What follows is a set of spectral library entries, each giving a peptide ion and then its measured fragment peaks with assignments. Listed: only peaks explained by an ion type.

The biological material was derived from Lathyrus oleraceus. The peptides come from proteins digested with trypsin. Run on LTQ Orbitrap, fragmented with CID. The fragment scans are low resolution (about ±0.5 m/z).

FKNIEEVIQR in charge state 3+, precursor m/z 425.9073
175.11 -- 7 (y1)
258.26 -- 10 (y4++ or b2-H2O)
276.14 -- 2 (b2)
303.08 -- 48 (y2)
316.79 -- 24 (b5++)
322.74 -- 3 (y5++)
381.31 -- 20 (b6++)
416.40 -- 100 (y3)
417.34 -- 16 (y3 M+1)
443.91 -- 3 (y7++)
487.42 -- 11 (b8++)
503.31 -- 3 (b4)
515.34 -- 23 (y4)
516.36 -- 6 (y4 M+1)
551.44 -- 3 (b9++)
564.93 -- 3 (y9++)
614.29 -- 4 (b5-H2O)
632.28 -- 10 (b5)
633.30 -- 3 (b5 M+1)
644.38 -- 24 (y5)
645.35 -- 6 (y5 M+1)
761.38 -- 15 (b6)
762.32 -- 6 (b6 M+1)
860.39 -- 8 (b7)
861.50 -- 3 (b7 M+1)
Match probability: 99%

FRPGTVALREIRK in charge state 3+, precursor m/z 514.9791
304.22 -- 13 (b2)
416.33 -- 14 (y3)
564.49 -- 100 (b10++)
620.38 -- 40 (y11++)
Match probability: 99%

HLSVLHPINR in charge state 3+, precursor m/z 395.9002
223.18 -- 6 (a2)
250.25 -- 50 (y4++)
289.13 -- 7 (y2)
318.88 -- 12 (y5++)
344.34 -- 52 (b6++)
375.44 -- 5 (y6++)
402.28 -- 4 (y3)
419.31 -- 2 (b4-H2O)
437.24 -- 5 (b4)
438.38 -- 2 (b4 M+1)
468.45 -- 45 (y8++)
482.29 -- 4 (y4-NH3)
499.33 -- 100 (y4)
500.31 -- 21 (y4 M+1)
525.04 -- 24 (y9++)
532.32 -- 7 (b5-H2O)
533.32 -- 2 (b5-H2O M+1)
550.35 -- 41 (b5)
551.32 -- 12 (b5 M+1)
636.38 -- 5 (y5)
637.41 -- 2 (y5 M+1)
669.36 -- 4 (b6-H2O)
670.30 -- 1 (b6-H2O M+1)
687.38 -- 12 (b6)
688.46 -- 4 (b6 M+1)
Match probability: 99%

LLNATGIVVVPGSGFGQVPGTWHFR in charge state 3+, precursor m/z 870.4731
450.68 -- 3 (y7++)
496.24 -- 2 (b5-NH3)
513.31 -- 3 (b5)
553.30 -- 5 (b6-NH3)
665.41 -- 5 (b7-H2O)
666.35 -- 15 (b7-NH3 or y11++)
683.34 -- 4 (b7)
746.33 -- 5 (y5)
764.39 -- 4 (b8-H2O)
765.46 -- 11 (b8-NH3)
782.46 -- 6 (b8)
783.47 -- 3 (b8 M+1)
789.31 -- 10 (y23-H2O+++)
815.66 -- 73 (y15++)
900.43 -- 19 (y7)
901.44 -- 8 (y7 M+1)
914.44 -- 36 (y17++)
962.64 -- 3 (b10-H2O)
964.22 -- 100 (y18++)
980.47 -- 8 (b10)
999.46 -- 2 (y8)
1020.81 -- 22 (y19++)
1049.28 -- 59 (y20++)
1099.79 -- 32 (y21++)
1135.28 -- 9 (y22++)
1192.36 -- 28 (y23++)
1629.69 -- 3 (y15)
1630.67 -- 2 (y15 M+1)
Match probability: 99%